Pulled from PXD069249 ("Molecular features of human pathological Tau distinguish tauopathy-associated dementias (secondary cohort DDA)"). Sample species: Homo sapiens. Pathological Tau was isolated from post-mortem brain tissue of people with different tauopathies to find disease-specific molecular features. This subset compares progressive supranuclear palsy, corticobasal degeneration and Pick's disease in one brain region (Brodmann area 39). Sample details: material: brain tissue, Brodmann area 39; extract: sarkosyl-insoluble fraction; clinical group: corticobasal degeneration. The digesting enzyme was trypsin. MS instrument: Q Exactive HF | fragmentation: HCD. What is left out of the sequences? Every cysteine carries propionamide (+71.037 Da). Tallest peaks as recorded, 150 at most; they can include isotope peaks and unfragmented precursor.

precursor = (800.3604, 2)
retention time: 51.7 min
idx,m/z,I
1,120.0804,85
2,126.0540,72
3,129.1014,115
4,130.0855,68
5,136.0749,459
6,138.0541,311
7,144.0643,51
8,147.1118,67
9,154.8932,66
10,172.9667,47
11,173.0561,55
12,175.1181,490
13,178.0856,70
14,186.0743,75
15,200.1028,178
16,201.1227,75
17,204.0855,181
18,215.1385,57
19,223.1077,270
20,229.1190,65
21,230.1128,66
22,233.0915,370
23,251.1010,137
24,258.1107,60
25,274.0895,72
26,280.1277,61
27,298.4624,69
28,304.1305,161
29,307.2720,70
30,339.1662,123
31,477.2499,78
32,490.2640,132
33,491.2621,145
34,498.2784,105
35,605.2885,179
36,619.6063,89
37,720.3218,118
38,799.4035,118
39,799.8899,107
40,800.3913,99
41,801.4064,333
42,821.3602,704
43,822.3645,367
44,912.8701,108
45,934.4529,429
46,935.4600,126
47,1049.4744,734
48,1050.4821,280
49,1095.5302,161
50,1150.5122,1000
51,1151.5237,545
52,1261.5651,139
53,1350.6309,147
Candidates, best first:
* YSAQTDITDDSLDR: very high, 99%
Modified residues: none
Elemental formula: C65H102N18O29
Calculated monoisotopic mass: 1598.7060 Da
Error: +0.1 ppm
Matched intensity: 69%
Bond coverage: 9 of 13
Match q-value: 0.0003
From protein: Microtubule-associated protein 1A (MAP1A, P78559)
Protein's organism: Homo sapiens
Peak assignments: 136.0749 -> immonium Y, 175.1181 -> y1, 200.1028 -> AQ internal, 201.1227 -> SL internal, 215.1385 -> IT internal, 223.1077 -> a2, 229.1190 -> DI internal, 230.1128 -> QT internal, 233.0915 -> b2-18, 251.1010 -> b2, 304.1305 -> b3-18, 490.2640 -> y4, 605.2885 -> y5, 720.3218 -> y6, 821.3602 -> y7, 822.3645 -> y7 iso1, 934.4529 -> y8, 935.4600 -> y8 iso1, 1049.4744 -> y9, 1050.4821 -> y9 iso1, 1150.5122 -> y10, 1151.5237 -> y10 iso1, 1261.5651 -> y11-17